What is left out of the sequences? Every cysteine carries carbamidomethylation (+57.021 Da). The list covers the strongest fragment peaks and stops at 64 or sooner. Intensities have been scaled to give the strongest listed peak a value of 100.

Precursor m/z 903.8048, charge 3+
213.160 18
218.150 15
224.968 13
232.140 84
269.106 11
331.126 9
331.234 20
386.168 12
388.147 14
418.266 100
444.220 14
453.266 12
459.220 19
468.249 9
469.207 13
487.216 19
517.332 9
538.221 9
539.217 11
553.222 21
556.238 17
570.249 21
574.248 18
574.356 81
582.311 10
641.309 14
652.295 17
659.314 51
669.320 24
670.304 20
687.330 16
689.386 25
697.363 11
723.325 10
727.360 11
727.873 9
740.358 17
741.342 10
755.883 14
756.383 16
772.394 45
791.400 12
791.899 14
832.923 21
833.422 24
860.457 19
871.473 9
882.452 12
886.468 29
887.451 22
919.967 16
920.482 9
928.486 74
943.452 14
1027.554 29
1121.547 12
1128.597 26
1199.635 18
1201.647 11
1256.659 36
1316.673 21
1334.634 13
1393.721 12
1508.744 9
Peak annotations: 213.160 -> b_2, 232.140 -> y_2, 269.106 -> int. MH, 444.220 -> y_4, 582.311 -> b_5, 641.309 -> y_7-H2O, 659.314 -> y_7, 697.363 -> y_15²⁺, 755.883 -> b_14²⁺, 756.383 -> b_14²⁺ 13C, 772.394 -> y_8, 791.400 -> b_15²⁺, 791.899 -> b_15²⁺ 13C, 832.923 -> b_16-H2O²⁺, 833.422 -> b_16-NH3²⁺, 871.473 -> y_9, 882.452 -> y_19²⁺, 919.967 -> b_18²⁺, 928.486 -> y_10, 1027.554 -> y_11, 1128.597 -> y_12, 1199.635 -> y_13, 1201.647 -> b_11, 1256.659 -> y_14, 1316.673 -> b_12, 1393.721 -> y_15, 1508.744 -> y_16
Rank 1: LVMHTLHNAALDHGATVGVLGGTPDGR (99%)
Calculated mass: 2708.3817 Da; Precursor mass error: +4.0 ppm; Intensity explained: 47%; Bond coverage: 15 of 26; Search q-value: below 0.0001; Protein's organism: Streptomyces peucetius; Precursor neutral mass: 2708.393 Da

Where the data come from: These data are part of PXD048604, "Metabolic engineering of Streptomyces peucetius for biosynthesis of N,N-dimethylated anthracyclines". The analysed material came from Streptomyces peucetius subsp. caesius. Digestion of the proteins employed trypsin. Fragmentation by HCD; spectra measured on Q Exactive HF.